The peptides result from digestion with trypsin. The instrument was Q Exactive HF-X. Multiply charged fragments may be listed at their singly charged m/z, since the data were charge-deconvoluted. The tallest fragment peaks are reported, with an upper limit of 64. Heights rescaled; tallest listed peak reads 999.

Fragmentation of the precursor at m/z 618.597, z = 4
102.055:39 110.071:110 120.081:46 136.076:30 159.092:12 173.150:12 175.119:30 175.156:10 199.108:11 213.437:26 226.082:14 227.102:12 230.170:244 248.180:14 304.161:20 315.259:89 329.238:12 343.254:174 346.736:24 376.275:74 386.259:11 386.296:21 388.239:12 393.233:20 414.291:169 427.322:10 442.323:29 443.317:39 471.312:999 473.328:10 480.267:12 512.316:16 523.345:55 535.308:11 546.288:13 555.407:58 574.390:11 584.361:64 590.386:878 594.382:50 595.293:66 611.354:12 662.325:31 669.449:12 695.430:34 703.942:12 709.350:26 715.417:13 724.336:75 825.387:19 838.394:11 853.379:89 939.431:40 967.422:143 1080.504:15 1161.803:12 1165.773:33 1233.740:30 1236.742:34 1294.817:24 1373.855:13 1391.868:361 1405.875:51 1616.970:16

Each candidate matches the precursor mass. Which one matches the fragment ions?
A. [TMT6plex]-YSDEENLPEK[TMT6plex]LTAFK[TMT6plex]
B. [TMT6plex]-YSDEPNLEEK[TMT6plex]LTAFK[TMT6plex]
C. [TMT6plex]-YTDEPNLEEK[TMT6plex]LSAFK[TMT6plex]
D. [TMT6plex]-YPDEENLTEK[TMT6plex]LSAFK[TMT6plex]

Final answer: A, [TMT6plex]-YSDEENLPEK[TMT6plex]LTAFK[TMT6plex]. Matched b and y ions per candidate: 14 for A, 10 for B, 4 for C and 4 for D.

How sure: firm
Peak assignments: 376.275 y1; 523.345 y2; 594.382 y3; 695.430 y4; 1165.773 y6; 1294.817 y7; 1391.868 y8; 393.233 b1; 480.267 b2; 595.293 b3; 724.336 b4; 853.379 b5; 967.422 b6; 1080.504 b7; 574.390 y6-H2O 2+; 1373.855 y8-H2O; 825.387 a5; 939.431 a6; 584.361 int(PEK[TMT6plex]); 102.055 imm. E; 120.081 imm. F; 136.076 imm. Y; 230.170 whole tag